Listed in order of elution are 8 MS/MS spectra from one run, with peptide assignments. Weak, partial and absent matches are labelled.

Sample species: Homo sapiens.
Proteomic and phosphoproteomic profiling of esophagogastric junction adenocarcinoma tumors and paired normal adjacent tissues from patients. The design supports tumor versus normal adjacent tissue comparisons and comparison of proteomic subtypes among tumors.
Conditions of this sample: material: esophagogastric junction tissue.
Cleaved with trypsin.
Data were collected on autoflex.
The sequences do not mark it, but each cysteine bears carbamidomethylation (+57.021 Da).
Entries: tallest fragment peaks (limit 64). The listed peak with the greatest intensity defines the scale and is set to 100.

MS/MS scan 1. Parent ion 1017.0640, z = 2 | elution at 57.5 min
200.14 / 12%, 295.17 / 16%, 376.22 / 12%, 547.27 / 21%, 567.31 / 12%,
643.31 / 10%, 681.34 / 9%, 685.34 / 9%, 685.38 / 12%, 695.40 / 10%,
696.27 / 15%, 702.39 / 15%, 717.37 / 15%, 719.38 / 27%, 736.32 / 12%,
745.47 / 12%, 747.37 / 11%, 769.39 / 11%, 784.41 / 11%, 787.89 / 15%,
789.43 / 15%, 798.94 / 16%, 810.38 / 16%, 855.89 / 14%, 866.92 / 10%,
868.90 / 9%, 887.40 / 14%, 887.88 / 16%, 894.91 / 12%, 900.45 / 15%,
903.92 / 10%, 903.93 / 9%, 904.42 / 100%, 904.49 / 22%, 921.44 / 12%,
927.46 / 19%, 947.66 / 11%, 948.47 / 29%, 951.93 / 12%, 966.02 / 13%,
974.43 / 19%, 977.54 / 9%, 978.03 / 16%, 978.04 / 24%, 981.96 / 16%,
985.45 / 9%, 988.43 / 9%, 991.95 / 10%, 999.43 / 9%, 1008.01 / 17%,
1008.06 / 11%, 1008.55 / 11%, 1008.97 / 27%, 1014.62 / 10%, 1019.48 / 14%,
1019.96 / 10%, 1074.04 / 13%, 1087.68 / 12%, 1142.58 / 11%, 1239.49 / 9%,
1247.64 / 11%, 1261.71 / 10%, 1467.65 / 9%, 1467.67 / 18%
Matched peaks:
547.27 y5+
717.37 y7+ +GL
904.49 y17++
745.47 b7+
685.38 y13-H2O++
798.94 y15-NH3++
1008.06 precursor-H2O++
1008.55 precursor-NH3++
Proposed sequence: KPGHILVLLDTEGLGDVEK (prob. 60%)

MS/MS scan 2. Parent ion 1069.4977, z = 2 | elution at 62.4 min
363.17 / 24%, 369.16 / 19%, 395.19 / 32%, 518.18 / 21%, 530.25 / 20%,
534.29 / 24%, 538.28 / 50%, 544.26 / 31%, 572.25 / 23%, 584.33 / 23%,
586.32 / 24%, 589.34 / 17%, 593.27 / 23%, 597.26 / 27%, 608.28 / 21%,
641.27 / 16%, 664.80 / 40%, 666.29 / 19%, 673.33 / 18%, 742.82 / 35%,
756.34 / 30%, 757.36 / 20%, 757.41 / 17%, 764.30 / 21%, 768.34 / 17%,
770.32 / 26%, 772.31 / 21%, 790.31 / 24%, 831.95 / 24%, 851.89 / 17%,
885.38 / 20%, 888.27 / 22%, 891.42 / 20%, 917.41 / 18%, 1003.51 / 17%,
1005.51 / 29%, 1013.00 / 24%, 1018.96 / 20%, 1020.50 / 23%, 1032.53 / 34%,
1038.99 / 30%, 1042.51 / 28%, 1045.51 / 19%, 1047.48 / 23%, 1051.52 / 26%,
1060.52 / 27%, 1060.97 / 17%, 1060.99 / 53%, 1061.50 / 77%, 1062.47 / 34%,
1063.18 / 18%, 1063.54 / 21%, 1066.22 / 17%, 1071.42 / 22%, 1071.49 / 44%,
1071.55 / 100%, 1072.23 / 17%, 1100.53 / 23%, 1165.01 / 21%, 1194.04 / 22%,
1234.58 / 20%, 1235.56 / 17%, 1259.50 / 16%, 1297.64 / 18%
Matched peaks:
538.28 y4+
641.27 b5+
885.38 b7+ +LM
572.25 b9++ +EE
742.82 b12-NH3++
1060.99 precursor-NH3++
Proposed sequence: ELCTHLMEENMIVYVEK (prob. 90%)

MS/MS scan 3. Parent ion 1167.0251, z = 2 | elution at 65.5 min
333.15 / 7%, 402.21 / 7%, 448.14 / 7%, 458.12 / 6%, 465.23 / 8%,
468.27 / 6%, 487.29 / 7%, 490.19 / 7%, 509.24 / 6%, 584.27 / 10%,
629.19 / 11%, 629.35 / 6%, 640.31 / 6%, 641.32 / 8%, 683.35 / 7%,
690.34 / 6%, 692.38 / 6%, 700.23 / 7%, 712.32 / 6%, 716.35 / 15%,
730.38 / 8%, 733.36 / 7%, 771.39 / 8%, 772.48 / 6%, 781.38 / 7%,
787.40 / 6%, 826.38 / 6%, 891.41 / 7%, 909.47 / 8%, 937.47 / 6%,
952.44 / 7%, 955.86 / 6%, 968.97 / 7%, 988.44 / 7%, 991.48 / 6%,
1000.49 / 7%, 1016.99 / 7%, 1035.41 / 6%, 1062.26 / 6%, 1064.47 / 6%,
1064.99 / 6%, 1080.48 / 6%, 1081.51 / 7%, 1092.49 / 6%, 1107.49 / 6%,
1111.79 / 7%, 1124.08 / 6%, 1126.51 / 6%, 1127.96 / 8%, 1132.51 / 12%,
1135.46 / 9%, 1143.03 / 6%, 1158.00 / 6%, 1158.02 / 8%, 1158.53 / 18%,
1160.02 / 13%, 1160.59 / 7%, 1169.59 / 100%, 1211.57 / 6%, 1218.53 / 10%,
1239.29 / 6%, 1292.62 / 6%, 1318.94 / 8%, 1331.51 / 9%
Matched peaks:
487.29 y4+
730.38 y7+ +GGE
787.40 y8+ +G
1218.53 y12+
952.44 y18++
1064.99 y21++ +PGA
584.27 b7+
683.35 b8+ +V
1000.49 b10+ +WM
1158.02 precursor-H2O++
1158.53 precursor-NH3++
Proposed sequence: FGPGAGPVWMDDVGCGGGEQALR (prob. 90%)

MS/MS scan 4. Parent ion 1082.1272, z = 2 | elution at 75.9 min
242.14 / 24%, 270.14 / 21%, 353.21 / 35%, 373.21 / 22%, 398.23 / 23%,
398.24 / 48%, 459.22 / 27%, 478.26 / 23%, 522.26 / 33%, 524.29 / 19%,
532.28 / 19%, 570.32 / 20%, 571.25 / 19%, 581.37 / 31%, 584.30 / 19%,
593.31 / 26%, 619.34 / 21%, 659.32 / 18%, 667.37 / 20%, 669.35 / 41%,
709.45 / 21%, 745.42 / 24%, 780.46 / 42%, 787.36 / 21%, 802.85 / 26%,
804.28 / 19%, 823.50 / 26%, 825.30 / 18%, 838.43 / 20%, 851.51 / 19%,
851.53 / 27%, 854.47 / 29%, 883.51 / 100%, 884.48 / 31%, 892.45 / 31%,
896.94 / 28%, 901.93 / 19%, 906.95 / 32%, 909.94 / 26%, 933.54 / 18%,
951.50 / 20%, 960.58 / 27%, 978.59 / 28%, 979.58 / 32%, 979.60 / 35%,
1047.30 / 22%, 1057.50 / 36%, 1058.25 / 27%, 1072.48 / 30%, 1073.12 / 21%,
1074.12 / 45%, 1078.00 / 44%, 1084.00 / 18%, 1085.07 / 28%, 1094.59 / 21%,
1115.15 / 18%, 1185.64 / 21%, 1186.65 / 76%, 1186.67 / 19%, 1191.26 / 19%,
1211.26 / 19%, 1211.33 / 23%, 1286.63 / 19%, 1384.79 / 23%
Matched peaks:
1185.64 y11+
883.51 y17++
398.24 b4+
667.37 b7+ +PAT
780.46 b8+ +I
978.59 b10+ +VV
478.26 b5-NH3+
960.58 b10-H2O+
1073.12 precursor-H2O++
979.58 b10+ isotope
Proposed sequence: QLGVPATIVVPSTTPALTIER (prob. 60%)

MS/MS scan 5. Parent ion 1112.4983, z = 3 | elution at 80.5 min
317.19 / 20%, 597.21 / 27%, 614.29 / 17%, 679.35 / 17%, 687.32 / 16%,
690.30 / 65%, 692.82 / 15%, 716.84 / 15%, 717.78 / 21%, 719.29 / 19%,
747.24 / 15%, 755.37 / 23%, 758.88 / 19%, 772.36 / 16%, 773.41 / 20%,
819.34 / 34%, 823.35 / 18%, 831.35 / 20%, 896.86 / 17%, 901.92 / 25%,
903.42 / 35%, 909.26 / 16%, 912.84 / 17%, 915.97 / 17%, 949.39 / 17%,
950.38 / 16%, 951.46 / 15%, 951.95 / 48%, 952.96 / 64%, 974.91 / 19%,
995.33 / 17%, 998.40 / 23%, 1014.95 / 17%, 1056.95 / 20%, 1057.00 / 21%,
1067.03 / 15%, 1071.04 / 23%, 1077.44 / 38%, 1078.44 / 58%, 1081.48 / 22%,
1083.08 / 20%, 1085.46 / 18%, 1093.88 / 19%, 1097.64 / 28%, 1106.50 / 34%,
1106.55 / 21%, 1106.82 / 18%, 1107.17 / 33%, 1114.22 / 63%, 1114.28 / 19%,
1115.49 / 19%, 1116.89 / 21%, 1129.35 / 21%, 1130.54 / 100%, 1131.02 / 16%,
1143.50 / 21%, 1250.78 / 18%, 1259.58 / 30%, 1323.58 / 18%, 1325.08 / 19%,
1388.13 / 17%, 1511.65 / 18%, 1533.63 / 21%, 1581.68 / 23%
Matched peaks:
317.19 y3+ +AAR
690.30 y6+ +EDE
819.34 y7+ +E
1077.44 y9+ +EE
717.78 y12++ +EEV
1533.63 y13+ +V
831.35 y14++ +Q
896.86 y15++ +M
755.37 b6+
687.32 b12++
772.36 b14++ +GI
901.92 b16++ +MQ
951.46 b17++ +V
1323.58 b23++
1388.13 b24++ +E
1106.50 precursor-H2O+++
1106.82 precursor-NH3+++
Proposed sequence: LEHEVFDAGEVFGIMQVEEVEEEEDEAAR (prob. 90%)

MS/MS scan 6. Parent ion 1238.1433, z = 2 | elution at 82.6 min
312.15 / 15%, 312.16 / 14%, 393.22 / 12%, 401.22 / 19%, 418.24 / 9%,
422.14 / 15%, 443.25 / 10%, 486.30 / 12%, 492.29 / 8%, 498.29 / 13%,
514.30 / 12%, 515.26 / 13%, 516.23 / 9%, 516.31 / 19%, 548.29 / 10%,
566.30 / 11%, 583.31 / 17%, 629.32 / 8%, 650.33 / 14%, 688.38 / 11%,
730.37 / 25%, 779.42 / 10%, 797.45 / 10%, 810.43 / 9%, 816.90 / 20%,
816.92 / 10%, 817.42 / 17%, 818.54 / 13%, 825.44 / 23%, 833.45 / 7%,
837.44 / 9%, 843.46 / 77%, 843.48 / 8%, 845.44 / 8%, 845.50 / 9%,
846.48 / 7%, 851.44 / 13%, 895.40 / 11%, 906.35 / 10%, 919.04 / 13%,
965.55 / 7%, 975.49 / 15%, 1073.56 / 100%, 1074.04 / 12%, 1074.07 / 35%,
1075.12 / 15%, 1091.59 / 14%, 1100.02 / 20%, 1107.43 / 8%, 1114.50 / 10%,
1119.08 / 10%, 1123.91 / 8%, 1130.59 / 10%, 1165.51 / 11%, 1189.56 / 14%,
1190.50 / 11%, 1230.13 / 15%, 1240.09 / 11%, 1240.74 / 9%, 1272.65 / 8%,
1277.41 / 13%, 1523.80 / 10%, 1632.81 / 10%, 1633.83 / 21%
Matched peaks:
393.22 y3+ +AFR
492.29 y4+ +V
1632.81 y14+
816.92 y14++
975.49 y17++ +GFI
1073.56 y19++ +PV
583.31 b6+
730.37 b7+ +F
843.46 b8+ +I
312.16 b3-H2O+
825.44 b8-H2O+
401.22 internal-PVGF
514.30 internal-PVGFI
817.42 y14++ isotope
Proposed sequence: DTLPVGFIPIQETVDTQEVAFR (prob. 90%)

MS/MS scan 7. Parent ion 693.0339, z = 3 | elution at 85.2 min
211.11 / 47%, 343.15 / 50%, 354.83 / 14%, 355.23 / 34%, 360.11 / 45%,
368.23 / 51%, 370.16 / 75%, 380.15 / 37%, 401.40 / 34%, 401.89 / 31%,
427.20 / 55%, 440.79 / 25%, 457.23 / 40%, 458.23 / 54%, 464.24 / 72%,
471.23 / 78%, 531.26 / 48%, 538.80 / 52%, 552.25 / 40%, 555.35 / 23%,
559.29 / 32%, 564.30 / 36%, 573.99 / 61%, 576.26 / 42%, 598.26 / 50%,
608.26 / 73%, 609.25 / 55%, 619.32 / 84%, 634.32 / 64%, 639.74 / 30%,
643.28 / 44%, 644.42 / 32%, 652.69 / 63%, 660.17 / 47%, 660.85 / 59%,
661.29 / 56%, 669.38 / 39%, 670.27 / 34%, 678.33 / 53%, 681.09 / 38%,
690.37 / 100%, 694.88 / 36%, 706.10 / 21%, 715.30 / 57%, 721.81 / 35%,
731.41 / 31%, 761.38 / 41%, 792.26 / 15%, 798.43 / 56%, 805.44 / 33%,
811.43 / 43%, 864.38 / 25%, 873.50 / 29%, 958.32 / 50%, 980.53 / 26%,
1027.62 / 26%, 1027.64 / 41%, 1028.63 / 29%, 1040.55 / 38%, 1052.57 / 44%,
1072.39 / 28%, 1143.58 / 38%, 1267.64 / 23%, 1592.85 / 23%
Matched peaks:
669.38 y5+
798.43 y6+ +E
464.24 y7++ +E
1040.55 y8+ +L
690.37 y11++ +LPE
457.23 b4+
211.11 b2-H2O+
Proposed sequence: EVEVQLLPELEEMILHR (prob. 90%)

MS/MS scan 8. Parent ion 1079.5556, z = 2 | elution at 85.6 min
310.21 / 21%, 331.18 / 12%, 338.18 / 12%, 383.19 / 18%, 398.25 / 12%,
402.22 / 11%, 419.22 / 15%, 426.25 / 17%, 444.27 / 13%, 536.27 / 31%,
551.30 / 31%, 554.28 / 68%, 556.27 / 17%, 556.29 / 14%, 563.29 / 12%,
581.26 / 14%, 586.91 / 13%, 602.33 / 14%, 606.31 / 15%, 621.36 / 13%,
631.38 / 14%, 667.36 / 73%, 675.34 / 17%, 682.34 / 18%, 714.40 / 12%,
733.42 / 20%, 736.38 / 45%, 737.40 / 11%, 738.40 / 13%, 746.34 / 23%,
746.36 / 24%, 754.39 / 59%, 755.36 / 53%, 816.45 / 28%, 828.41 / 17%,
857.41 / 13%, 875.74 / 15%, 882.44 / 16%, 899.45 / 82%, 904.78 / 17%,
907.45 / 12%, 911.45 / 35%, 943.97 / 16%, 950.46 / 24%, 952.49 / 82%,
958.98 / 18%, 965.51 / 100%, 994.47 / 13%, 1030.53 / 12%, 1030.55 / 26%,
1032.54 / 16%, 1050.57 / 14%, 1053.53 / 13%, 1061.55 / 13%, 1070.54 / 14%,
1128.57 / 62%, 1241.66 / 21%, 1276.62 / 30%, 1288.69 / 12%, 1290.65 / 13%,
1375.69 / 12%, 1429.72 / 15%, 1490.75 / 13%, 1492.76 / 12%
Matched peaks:
755.36 y6+
965.51 y8+ +PI
1128.57 y9+ +Y
1241.66 y10+ +I
554.28 b5+
667.36 b6+ +L
754.39 b7+ +S
1030.55 b9+ +YI
1290.65 b11+ +YP
556.27 y9-NH3++
958.98 y16-NH3++
536.27 b5-H2O+
736.38 b7-H2O+
899.45 b8-H2O+
310.21 a3+
1070.54 precursor-H2O++
Proposed sequence: (-17.03)-QLLSELSYIYPIDLNEHK (prob. 90%)